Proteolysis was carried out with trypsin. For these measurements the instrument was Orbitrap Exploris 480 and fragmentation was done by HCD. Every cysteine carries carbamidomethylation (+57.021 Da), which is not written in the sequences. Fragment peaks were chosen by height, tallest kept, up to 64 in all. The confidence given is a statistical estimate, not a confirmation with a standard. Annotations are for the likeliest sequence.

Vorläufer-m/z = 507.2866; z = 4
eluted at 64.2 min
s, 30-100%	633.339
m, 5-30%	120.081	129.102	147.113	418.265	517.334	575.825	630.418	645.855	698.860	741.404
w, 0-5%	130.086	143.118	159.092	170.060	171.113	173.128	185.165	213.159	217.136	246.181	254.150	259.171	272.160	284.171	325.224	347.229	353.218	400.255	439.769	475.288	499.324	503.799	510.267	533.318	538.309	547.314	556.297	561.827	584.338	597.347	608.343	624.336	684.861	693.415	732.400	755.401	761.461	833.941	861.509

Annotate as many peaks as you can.
  129.102 y1-H2O
  130.086 y1-NH3
  143.118 VA-CO internal
  147.113 y1
  171.113 VA internal
  185.165 IV-CO internal
  213.159 IV internal
  246.181 y2
  254.150 VAT-H2O internal
  259.171 y5^2+
  272.160 VAT internal
  347.229 y3
  353.218 LPAA internal
  400.255 y4-H2O
  418.265 y4
  439.769 b8^2+
  475.288 b9^2+
  499.324 y5-H2O
  503.799 b10^2+
  517.334 y5
  538.309 b11-H2O^2+
  547.314 b11^2+
  575.825 b12^2+
  624.336 b13-H2O^2+
  630.418 y6
  633.339 b13^2+
  693.415 b6-NH3
  698.860 b14^2+
  755.401 b15^2+
  761.461 y7
  861.509 b8-NH3

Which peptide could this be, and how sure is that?
GRLNRLPAAGSGDMIVATVK (0.99)

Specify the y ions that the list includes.
y1, y2, y3, y4, y5, y6 and y7.

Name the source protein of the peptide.
Large ribosomal subunit protein uL14 (LOC113504069, A0A7E5WNQ1), residues 47 to 66.